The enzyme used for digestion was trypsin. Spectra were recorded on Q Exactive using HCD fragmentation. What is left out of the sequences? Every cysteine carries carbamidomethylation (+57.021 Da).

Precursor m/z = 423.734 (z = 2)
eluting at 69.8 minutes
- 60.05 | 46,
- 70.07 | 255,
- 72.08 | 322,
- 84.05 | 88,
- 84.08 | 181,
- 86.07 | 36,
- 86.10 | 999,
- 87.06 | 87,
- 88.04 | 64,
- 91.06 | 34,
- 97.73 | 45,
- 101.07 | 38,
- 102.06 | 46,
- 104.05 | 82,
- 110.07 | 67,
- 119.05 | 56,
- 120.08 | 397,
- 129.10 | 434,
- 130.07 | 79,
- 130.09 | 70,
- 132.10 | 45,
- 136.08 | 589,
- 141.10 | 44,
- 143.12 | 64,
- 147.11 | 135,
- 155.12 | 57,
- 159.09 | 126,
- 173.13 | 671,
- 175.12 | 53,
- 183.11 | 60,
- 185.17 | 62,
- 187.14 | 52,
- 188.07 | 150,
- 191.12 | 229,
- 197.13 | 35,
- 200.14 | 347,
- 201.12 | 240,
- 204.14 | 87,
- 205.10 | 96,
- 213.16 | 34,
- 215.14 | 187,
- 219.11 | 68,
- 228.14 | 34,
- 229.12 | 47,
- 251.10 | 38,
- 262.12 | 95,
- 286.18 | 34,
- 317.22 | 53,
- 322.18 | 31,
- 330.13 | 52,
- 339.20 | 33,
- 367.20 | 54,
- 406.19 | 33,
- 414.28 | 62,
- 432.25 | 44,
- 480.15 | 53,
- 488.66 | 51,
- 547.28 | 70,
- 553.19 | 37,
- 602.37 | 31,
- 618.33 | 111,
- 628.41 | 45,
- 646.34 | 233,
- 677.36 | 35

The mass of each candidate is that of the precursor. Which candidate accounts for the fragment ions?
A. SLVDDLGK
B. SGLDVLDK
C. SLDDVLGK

The answer is A. b and y ions matched in the spectrum: 7 for A, 1 for B and 5 for C.

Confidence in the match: almost certain
Annotated peaks: 147.11 y1 | 204.14 y2 | 317.22 y3 | 432.25 y4 | 547.28 y5 | 646.34 y6 | 201.12 b2 | 129.10 y1-H2O | 130.09 y1-NH3 | 183.11 b2-H2O | 60.05 a1 | 173.13 a2 | 330.13 internal-VDD | 72.08 imm V | 84.08 imm K-NH3 | 86.10 imm L/I | 88.04 imm D